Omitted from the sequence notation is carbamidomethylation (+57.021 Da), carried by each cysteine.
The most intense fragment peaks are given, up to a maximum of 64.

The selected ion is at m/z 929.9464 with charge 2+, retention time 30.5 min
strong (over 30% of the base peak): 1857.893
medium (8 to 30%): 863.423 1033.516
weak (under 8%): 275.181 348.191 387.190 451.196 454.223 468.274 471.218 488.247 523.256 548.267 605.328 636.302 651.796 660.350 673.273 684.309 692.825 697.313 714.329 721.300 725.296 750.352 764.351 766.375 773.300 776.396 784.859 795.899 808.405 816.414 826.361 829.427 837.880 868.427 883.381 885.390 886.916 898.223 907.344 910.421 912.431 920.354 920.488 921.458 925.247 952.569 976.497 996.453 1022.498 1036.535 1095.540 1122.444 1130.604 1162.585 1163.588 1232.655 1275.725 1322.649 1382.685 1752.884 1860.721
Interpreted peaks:
348.19,b3
636.30,y6
697.31,b6
764.35,y7
826.36,b7
837.88,y15(2+)
863.42,y8
883.38,b8
976.50,y9
996.45,b9
1033.52,y10
1095.54,b10
1162.59,y11
1163.59,y11 M+1
1382.69,y13
Suggested sequence: AIYEGYEGLVQGGDM[+15.9949]IK
Posterior probability: 99%
Modifications: oxidation on M15
Elemental formula: C82H127N19O28S
Matched intensity: 25%
Bond coverage: 9 of 16
Precursor neutral mass: 1857.878 Da
Specificity: one end was not made by the enzyme

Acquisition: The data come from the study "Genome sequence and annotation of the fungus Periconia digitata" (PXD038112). Sample origin: Periconia digitata. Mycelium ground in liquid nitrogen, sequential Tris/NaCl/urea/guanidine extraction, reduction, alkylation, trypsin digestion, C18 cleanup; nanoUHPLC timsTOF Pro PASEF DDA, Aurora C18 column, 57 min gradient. The protein sample was treated with trypsin for digestion. Mass spectrometer used: timsTOF Pro.